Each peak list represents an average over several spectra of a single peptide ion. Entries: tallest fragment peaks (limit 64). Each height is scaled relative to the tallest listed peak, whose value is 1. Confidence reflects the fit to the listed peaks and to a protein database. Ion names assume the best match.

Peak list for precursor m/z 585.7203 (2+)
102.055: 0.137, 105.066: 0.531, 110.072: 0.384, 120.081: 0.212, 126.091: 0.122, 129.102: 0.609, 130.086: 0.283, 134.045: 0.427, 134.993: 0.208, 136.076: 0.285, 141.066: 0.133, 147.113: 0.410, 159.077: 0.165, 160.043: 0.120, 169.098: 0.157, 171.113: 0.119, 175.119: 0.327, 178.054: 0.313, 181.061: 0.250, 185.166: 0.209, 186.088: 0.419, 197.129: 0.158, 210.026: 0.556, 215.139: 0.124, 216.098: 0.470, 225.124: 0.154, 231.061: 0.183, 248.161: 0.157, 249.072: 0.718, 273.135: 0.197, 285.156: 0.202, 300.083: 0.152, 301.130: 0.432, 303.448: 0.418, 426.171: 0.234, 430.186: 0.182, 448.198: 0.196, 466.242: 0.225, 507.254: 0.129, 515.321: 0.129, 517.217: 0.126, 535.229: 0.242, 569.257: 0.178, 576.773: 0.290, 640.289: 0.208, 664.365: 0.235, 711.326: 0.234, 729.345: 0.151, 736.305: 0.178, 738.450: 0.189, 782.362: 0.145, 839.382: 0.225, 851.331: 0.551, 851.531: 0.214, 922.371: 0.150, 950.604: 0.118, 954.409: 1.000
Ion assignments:
ion	m/z
y1 +D	134.045
y2 +D	249.072
b2 +HY	301.130
b3 +F	448.198
b4 +S	535.229
b6 +SN	736.305
b7 +D	851.331
b7^2+	426.171
b8 +A	922.371
y2-18	231.061
b3-18	430.186
b4-18	517.217
a2	273.135
imm(H)	110.072
imm(F)	120.081
imm(Y)	136.076
Leading candidate: HYFSSNDADD
Est. probability: 99%
Other possibilities: none
Modifications: none
Calculated monoisotopic mass: 1169.4261 Da
Share of listed intensity explained: 31%
Cleavages seen: 7 of 9
Protein match: Putative outer membrane porin protein NmpC (nmpC, P21420)
Location: 44-53
Organism: Escherichia coli
Order not shown by the fragments: H1-Y2, S5-N6

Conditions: The sample was obtained from Escherichia coli. Fragmented using HCD.